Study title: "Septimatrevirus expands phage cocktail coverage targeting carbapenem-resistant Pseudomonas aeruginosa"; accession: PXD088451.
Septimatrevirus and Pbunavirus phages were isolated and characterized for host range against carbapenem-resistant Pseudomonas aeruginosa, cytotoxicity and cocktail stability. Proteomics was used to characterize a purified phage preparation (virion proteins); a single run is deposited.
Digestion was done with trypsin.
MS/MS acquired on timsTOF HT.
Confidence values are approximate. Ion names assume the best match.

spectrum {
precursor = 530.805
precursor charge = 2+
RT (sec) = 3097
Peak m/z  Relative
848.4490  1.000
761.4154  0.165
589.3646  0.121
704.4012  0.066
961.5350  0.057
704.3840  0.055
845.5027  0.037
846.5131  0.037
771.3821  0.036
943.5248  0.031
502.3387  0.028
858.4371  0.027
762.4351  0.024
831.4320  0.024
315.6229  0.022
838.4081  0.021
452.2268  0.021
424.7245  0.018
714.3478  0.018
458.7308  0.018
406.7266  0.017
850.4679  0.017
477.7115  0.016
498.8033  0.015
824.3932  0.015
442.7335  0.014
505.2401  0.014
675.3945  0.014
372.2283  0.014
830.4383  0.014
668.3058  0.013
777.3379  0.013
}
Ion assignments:
502.3387	y4
589.3646	y5
704.4012	y6
761.4154	y7
848.4490	y8
424.7245	y8^2
961.5350	y9
372.2283	y3-NH3
830.4383	y8-H2O
831.4320	y8-NH3
943.5248	y9-H2O
Best candidate: VISGDSLTLR (99%)
Modifications: none
Monoisotopic mass: 1059.5924 Da
Intensity explained: 77%
Backbone bonds with an ion: 6 of 9
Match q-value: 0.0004
Neutral mass: 1059.595 Da
Order not shown by the fragments: L7-R10